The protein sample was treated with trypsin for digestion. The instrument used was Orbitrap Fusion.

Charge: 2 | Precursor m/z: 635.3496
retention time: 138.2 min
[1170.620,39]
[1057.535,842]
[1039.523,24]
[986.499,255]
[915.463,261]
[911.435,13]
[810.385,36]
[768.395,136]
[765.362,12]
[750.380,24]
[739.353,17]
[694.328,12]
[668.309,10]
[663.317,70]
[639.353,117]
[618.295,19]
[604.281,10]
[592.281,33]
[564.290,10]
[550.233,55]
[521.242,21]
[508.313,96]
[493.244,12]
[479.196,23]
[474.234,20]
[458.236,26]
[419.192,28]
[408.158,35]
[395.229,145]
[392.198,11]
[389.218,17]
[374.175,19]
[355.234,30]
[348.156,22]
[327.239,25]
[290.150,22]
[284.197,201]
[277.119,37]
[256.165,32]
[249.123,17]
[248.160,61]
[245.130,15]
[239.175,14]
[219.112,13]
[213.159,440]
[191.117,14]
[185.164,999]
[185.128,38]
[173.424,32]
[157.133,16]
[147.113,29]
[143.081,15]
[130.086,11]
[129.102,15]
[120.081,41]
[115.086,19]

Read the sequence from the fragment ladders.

For the precursor at m/z 635.3496 in charge state 2+, the neutral mass is 1268.685 Da.

y series, read from the C-terminus, beginning at water plus a proton (19.018):
y1 147.113: +128.095 = K
y2 248.160: +101.047 = T
y3 395.229: +147.069 = F
y4 508.313: +113.084 = L/I
y5 639.353: +131.040 = M
y6 768.395: +129.042 = E
y7 915.463: +147.068 = F
y8 986.499: +71.036 = A
y9 1057.535: +71.036 = A
y10 1170.620: +113.085 = L/I
Last y -> MH+ (whole peptide): 99.07 = V

Here is the b series, read from the N-terminus and starting from a proton (1.007):
b2 213.159: +212.152 = possibly L/I + V (order not shown)
b3 284.197: +71.038 = A
b4 355.234: +71.037 = A

Record: peptide VIAAFEMLFTK, matched; mass 1268.684 Da, calculated. These steps cannot tell L from I.

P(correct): 0.99
Fragment ions: 147.113: y1, 248.160: y2, 395.229: y3, 508.313: y4, 639.353: y5, 768.395: y6, 915.463: y7, 458.236: y7(2+), 986.499: y8, 1057.535: y9, 1170.620: y10, 213.159: b2, 284.197: b3, 355.234: b4, 129.102: y1-H2O, 130.086: y1-NH3, 750.380: y6-H2O, 1039.523: y9-H2O, 185.164: a2, 327.239: a4, 115.086: internal AA-CO, 143.081: internal AA, 157.133: internal IA-CO, 185.128: internal IA, 191.117: internal AF-CO, 219.112: internal AF, 245.130: internal ML, 249.123: internal FT, 256.165: internal IAA, 277.119: internal FE, 290.150: internal AAF, 348.156: internal AFE, 374.175: internal EML, 392.198: internal MLF, 408.158: internal FEM, 419.192: internal AAFE, 479.196: internal AFEM, 493.244: internal MLFT, 521.242: internal FEML, 120.081: imm F